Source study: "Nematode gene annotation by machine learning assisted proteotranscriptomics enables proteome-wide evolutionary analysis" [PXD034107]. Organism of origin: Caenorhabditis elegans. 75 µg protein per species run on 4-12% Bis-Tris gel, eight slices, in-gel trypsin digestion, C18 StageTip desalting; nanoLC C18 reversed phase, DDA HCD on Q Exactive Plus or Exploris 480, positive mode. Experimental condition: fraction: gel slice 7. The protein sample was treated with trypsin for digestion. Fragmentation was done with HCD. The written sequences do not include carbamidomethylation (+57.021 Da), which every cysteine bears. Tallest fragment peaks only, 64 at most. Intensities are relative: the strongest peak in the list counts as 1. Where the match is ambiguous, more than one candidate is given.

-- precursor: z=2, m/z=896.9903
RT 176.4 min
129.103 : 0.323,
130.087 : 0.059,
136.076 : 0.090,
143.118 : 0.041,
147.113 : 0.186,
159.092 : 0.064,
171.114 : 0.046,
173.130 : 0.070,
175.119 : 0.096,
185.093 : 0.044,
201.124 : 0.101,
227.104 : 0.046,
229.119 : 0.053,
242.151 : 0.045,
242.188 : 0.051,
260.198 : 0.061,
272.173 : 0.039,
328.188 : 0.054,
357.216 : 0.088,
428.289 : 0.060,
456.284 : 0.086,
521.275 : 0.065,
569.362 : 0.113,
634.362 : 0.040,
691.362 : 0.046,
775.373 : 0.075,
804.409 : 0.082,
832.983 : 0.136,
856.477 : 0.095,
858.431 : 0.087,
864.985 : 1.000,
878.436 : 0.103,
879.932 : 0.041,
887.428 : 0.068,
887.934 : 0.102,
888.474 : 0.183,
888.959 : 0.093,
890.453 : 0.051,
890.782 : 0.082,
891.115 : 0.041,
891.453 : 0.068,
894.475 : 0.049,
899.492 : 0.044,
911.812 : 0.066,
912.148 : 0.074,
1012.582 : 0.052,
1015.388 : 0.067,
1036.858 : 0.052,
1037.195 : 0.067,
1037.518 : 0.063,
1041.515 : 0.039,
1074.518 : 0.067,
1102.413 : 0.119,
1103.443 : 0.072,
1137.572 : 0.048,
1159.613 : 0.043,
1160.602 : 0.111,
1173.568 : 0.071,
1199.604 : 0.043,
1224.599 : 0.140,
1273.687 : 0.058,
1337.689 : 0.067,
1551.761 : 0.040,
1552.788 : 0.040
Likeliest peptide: KLDVLSNELM[Oxidation]INM[Oxidation]LK, 0.90
Modifications: oxidation on M10 and oxidation on M13 | Precursor error: +10.4 ppm | Backbone bonds with an ion: 11 of 14 | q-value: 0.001 | Measured neutral mass: 1791.966 Da | Residues the ladder does not order: K1-L2, N7-E8, N12-M13
Identified fragments: 864.985 (precursor-CH4SO²⁺); 129.103 (y1-H2O); 147.113 (y1); 888.474 (precursor-NH3²⁺); 1224.599 (y10); 569.362 (b5); 1160.602 (y10-CH4SO); 357.216 (b3); 456.284 (b4); 1337.689 (y11); 521.275 (y4); 260.198 (y2); 428.289 (a4); 130.087 (y1-NH3); 1273.687 (y11-CH4SO); 328.188 (int. LDV); 1012.582 (b9); 242.188 (b2); 894.475 (y7); 1137.572 (y9); 899.492 (b8); 1159.613 (b10); 1551.761 (y13); 634.362 (y5)